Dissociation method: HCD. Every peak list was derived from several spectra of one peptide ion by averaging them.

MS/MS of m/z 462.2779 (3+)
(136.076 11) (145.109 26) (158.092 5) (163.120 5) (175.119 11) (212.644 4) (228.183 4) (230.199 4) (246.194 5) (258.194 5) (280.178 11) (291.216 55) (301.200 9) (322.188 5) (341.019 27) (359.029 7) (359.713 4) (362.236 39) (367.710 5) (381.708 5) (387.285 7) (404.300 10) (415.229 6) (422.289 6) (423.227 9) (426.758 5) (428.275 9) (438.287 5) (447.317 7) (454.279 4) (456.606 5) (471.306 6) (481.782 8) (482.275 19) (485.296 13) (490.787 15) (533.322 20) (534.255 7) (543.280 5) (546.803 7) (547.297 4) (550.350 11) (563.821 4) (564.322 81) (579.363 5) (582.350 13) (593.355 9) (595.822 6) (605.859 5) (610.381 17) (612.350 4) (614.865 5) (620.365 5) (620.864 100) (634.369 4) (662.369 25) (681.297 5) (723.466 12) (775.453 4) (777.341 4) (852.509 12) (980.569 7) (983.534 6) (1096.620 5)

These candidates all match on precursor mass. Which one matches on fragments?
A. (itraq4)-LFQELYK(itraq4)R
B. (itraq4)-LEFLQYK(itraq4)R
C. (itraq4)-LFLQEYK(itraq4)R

A, that is, (itraq4)-LFQELYK(itraq4)R. Matched fragment ions of the b and y series: 15 for A, 7 for B and 9 for C.

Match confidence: 99%
Annotation: 175.119 -> y1 +R; 447.317 -> y2 +K(itraq4); 610.381 -> y3 +Y; 723.466 -> y4 +L; 362.236 -> y4++; 852.509 -> y5 +E; 426.758 -> y5++; 980.569 -> y6 +Q; 490.787 -> y6++; 564.322 -> y7++ +F; 258.194 -> b1 +(itraq4)-L; 533.322 -> b3 +FQ; 662.369 -> b4 +E; 775.453 -> b5 +L; 605.859 -> b7++ +YK(itraq4); 158.092 -> y1-NH3; 593.355 -> y3-NH3; 481.782 -> y6-H2O++; 482.275 -> y6-NH3++; 230.199 -> a1; 634.369 -> a4; 456.606 -> precursor-NH3+++; 534.255 -> int QELY; 136.076 -> immonium Y; 145.109 -> cleaved tag